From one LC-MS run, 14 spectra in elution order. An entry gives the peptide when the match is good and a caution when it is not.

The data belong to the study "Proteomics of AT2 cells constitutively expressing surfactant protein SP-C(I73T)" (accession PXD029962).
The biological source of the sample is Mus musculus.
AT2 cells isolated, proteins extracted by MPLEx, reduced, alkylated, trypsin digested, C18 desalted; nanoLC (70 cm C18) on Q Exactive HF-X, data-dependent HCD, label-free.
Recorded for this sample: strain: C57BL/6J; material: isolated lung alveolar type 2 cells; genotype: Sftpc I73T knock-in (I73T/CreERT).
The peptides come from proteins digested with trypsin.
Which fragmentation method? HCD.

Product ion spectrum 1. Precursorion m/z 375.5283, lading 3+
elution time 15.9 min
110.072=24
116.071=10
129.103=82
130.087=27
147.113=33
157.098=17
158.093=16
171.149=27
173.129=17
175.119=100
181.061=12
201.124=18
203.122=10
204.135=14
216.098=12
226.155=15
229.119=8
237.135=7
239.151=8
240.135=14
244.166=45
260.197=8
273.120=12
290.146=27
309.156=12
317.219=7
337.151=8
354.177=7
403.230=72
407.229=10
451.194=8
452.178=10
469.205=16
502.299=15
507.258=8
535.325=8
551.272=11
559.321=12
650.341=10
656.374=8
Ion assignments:
158.09  y1-NH3
175.12  y1
273.12  y2-NH3
290.15  y2
337.15  b3-NH3
354.18  b3
403.23  y3
451.19  b4-H2O
452.18  b4-NH3
469.21  b4
502.30  y4
559.32  y5
656.37  y6
Rank 1: N(-nh3)QKDPGVLDR (tentative); NQ(-nh3)KDPGVLDR (speculative)
These differ only in where the modification sits.

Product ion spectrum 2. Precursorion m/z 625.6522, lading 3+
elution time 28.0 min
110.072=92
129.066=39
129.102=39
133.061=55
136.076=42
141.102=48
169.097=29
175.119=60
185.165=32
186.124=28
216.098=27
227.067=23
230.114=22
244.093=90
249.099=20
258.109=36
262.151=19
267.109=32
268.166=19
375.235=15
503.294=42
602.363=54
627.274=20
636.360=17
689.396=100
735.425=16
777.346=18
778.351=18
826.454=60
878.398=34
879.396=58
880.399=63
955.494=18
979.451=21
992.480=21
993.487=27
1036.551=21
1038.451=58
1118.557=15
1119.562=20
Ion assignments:
110.07  immonium H
136.08  immonium Y
175.12  y1
216.10  a2
227.07  b2-NH3
230.11  TQ internal
244.09  b2
249.10  EH-H2O internal
262.15  y2
267.11  EH internal
375.24  y3
503.29  y4
602.36  y5
689.40  y6
826.45  y7
955.49  y8
1118.56  y9
1119.56  y9 isotope
Rank 1: DQVK(cam)TQYEHSVQISR (fair)

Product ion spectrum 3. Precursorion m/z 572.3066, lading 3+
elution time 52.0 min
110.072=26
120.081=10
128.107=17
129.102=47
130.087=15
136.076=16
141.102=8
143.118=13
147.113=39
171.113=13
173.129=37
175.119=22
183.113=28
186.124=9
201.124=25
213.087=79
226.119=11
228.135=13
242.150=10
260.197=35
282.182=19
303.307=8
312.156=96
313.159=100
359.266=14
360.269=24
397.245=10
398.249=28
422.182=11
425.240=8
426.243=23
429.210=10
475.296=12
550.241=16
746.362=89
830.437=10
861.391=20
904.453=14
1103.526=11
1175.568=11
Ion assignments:
173.13  a2
175.12  y1
183.11  b2-H2O
201.12  b2
228.14  VAG internal
242.15  AGL internal
282.18  b3-H2O
312.16  DPV internal
422.18  y3
429.21  AGK(cam)D internal
550.24  y4
746.36  y6
861.39  y7
1103.53  y9
Rank 1: VTVAGLAGK(cam)DPVQC(cam)SR (tentative)

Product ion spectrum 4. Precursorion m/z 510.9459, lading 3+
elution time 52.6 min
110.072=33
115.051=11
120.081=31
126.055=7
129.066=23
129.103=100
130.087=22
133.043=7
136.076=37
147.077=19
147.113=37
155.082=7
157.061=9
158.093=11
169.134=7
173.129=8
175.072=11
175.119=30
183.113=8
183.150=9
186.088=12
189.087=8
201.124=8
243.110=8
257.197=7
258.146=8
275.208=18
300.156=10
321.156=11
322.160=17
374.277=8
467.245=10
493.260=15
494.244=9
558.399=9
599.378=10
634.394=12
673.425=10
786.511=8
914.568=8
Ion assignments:
129.10  y1-H2O
130.09  y1-NH3
147.08  a2
147.11  y1
157.06  b2-H2O
175.07  b2
243.11  GGQ internal
257.20  y2-H2O
275.21  y2
300.16  LDA internal
374.28  y3
558.40  y5
673.43  y6
786.51  y7
914.57  y8
Rank 1: SSGGQAEQLDALVKK (firm)
Bonds covered: 8 of 14 | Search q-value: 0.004 | Species: Mus musculus

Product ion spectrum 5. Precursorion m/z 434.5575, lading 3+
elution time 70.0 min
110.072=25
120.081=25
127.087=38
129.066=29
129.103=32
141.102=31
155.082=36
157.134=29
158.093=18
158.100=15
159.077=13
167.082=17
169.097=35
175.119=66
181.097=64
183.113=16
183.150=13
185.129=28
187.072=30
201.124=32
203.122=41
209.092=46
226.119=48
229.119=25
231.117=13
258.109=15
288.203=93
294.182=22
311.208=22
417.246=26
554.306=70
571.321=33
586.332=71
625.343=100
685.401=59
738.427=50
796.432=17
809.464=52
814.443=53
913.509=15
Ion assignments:
129.07  b2
158.09  y1-NH3
175.12  y1
258.11  b3
586.33  y5
685.40  y6
796.43  y7-H2O
814.44  y7
913.51  y8
Rank 1: AGEMVEVLT(-h2o)SQR (tentative); AGEMVEVLTS(-h2o)QR (speculative)
These differ only in where the modification sits.
Species: Mus musculus

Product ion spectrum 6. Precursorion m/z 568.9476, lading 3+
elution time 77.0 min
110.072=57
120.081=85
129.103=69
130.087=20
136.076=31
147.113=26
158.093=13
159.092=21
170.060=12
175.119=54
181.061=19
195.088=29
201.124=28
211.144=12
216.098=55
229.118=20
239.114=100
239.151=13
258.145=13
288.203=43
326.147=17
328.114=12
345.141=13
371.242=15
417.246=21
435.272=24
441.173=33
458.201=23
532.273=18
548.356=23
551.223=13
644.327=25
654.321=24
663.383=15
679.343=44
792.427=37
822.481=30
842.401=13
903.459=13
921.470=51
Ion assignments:
120.08  immonium F
158.09  y1-NH3
175.12  y1
239.15  b2-NH3
288.20  y2
435.27  y3
548.36  y4
654.32  b6
663.38  y5
792.43  y6
903.46  y7-H2O
921.47  y7
Rank 1: VREPGDEEEDLFLR selected as M+1 (firm)
Bonds covered: 8 of 13 | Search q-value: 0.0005 | Species: Mus musculus

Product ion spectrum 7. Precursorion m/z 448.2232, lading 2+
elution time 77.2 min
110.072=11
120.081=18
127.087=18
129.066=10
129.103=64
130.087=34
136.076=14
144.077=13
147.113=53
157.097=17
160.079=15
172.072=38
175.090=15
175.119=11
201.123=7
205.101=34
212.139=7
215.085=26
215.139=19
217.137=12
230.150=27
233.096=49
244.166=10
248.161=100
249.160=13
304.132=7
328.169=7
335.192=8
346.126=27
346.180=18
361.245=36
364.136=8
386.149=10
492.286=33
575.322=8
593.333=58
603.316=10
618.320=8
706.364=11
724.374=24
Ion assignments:
129.10  y1-H2O
130.09  y1-NH3
144.08  a2
147.11  y1
172.07  b2
205.10  MT-CO internal
215.09  MT-H2O internal
215.14  LT internal
230.15  y2-H2O
233.10  MT internal
248.16  y2
304.13  AMT internal
328.17  TML-H2O internal
346.13  MTM-H2O internal
346.18  TML internal
361.25  y3
364.14  MTM internal
386.15  b4-H2O
492.29  y4
575.32  y5-H2O
593.33  y5
706.36  y6-H2O
724.37  y6
Rank 1: (carb)-GAMTMLTK (good)
Bonds covered: 6 of 7 | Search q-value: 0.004 | Species: Mus musculus

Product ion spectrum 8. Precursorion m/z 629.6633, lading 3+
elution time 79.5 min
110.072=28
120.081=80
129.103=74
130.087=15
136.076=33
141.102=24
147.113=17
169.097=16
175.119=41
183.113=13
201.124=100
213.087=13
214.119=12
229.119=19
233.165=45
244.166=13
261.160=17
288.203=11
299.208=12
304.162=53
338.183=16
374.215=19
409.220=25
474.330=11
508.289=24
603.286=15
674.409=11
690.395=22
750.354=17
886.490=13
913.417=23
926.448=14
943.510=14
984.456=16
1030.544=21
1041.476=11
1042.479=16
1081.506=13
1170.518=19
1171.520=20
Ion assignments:
110.07  immonium H
120.08  immonium F
129.10  y1-H2O
130.09  y1-NH3
147.11  y1
474.33  y4
674.41  y6
886.49  y8
943.51  y9
1030.54  y10
Rank 1: WFHRDLSGPDAETLLK selected as M+2 (good)
Bonds covered: 6 of 15 | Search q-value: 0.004 | Species: Mus musculus

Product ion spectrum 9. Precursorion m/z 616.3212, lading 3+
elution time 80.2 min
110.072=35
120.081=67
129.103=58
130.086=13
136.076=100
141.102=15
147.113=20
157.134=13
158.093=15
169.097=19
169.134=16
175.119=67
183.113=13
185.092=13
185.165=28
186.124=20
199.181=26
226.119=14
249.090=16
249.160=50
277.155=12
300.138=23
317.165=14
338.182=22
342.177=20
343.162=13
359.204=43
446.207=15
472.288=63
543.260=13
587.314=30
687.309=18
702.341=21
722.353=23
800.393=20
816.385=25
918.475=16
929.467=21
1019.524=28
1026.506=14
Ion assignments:
136.08  immonium Y
158.09  y1-NH3
175.12  y1
185.09  PS internal
249.16  a2
277.16  b2
317.17  MK(cam) internal
342.18  y3-NH3
343.16  y6-NH3++
359.20  y3
446.21  MK(cam)E internal
472.29  y4
543.26  MK(cam)EP internal
587.31  y5
702.34  y6
722.35  b5
816.39  y7
918.48  b7
929.47  y8
Rank 1: YLMK(cam)EPVLNDDLPSR (tentative); YLMKE(cam)PVLNDDLPSR (speculative)
These differ only in where the modification sits.

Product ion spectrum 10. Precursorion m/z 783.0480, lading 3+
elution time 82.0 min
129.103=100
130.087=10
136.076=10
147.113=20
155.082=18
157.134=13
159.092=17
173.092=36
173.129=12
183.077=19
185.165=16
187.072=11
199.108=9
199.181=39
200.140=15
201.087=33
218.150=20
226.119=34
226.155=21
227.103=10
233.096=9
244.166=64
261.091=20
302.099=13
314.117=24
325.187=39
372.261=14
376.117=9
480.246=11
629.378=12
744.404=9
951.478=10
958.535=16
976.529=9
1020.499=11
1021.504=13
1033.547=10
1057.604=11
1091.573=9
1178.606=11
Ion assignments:
129.10  y1-H2O
130.09  y1-NH3
147.11  y1
159.09  immonium W
173.09  a2
183.08  b2-H2O
201.09  b2
226.16  y2-H2O
244.17  y2
302.10  EDG internal
314.12  b3-H2O
372.26  y3
376.12  MED internal
629.38  y5
744.40  y6
958.54  y8
1057.60  y9
Rank 1: EAMEDGEIDGNKVTLDWAKPK selected as M+1 (fair); EAMEDGEIDGN(deam)KVTLDWAKPK (speculative)
A deamidated peptide is hard to tell from a heavier isotope of the unmodified one.
Species: Mus musculus

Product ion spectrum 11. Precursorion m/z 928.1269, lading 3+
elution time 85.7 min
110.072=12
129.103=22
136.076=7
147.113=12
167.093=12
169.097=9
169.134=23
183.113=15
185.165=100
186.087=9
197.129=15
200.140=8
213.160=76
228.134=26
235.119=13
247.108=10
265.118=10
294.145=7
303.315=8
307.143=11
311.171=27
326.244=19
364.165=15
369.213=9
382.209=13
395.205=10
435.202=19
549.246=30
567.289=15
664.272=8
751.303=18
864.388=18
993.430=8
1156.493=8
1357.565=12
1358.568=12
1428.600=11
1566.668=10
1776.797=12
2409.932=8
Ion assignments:
110.07  immonium H
129.10  y1-H2O
136.08  immonium Y
147.11  y1
169.13  PV-CO internal
185.17  a2
186.09  NA internal
197.13  PV internal
200.14  LN-CO internal
213.16  b2
228.13  LN internal
307.14  y2
311.17  NPV internal
326.24  b3
364.17  y3
382.21  PVNA internal
435.20  y4
549.25  y5
567.29  PVNAGQ internal
664.27  y6
751.30  y7
864.39  y8
993.43  y9
1156.49  y10
1357.57  y12
1358.57  y12 isotope
1428.60  y13
Rank 1: VILNPVNAGQPLHASNYELSDNAGC(cam)K selected as M+1 (tentative); VILNPVNAGQPLHASN(deam)YELSDNAGC(cam)K (speculative); VILN(deam)PVNAGQPLHASNYELSDNAGC(cam)K (speculative); VILNPVN(deam)AGQPLHASNYELSDNAGC(cam)K (speculative)

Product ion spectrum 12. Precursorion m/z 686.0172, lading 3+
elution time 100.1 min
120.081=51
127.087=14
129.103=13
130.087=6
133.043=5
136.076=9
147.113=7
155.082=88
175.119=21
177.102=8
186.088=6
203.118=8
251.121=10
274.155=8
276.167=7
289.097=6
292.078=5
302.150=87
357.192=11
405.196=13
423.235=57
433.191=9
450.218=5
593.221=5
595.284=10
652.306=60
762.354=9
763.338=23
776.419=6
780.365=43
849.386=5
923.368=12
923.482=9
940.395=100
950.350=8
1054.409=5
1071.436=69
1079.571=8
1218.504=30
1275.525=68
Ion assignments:
120.08  immonium F
129.10  y1-H2O
130.09  y1-NH3
136.08  immonium Y
147.11  y1
186.09  b2
776.42  y6
923.48  y7
1079.57  y9
Rank 1: ANNTTYGLAAGVFTK(cam)DLDK (speculative)

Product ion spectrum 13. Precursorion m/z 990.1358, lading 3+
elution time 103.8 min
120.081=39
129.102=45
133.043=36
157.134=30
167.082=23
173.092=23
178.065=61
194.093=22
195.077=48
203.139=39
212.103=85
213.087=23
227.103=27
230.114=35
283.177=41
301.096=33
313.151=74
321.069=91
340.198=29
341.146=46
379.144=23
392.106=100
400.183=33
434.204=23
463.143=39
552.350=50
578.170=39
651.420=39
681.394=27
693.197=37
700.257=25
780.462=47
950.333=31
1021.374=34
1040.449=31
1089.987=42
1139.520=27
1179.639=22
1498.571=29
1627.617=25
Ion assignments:
120.08  immonium F
133.04  a1
173.09  TA internal
203.14  y2
212.10  TQ-H2O internal
230.11  TQ internal
283.18  PK(cam) internal
321.07  b2
340.20  GPK(cam) internal
379.14  AC(cam)F internal
392.11  b3
463.14  b4
578.17  b5
693.20  b6
700.26  b12++
950.33  b8
1021.37  b9
1040.45  b18++
1089.99  b19++
1139.52  b20++
1498.57  b13
1627.62  b14
Rank 1: C(cam)C(cam)AADDKEAC(cam)FAVEGPK(cam)LVVSTQTALA (fair)

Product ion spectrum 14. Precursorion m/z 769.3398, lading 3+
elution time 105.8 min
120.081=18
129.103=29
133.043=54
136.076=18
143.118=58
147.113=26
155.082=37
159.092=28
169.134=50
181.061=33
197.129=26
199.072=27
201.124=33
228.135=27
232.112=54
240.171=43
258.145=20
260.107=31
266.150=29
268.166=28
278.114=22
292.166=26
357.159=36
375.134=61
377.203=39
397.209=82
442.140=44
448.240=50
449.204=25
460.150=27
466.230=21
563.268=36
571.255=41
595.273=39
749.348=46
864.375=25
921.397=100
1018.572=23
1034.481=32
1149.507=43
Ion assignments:
129.10  y1-H2O
133.04  immonium C(cam)
147.11  y1
159.09  immonium W
258.15  y2-H2O
357.16  PVC(cam) internal
375.13  a3
377.20  y3
397.21  GIEP internal
442.14  b4-H2O
448.24  y4
460.15  b4
563.27  y5
571.26  PVC(cam)VD internal
749.35  y6
864.38  y7
921.40  y8
1034.48  y9
1149.51  y10
Rank 1: EC(cam)P(ox)GIEPVC(cam)VDLGDWDATEK (fair)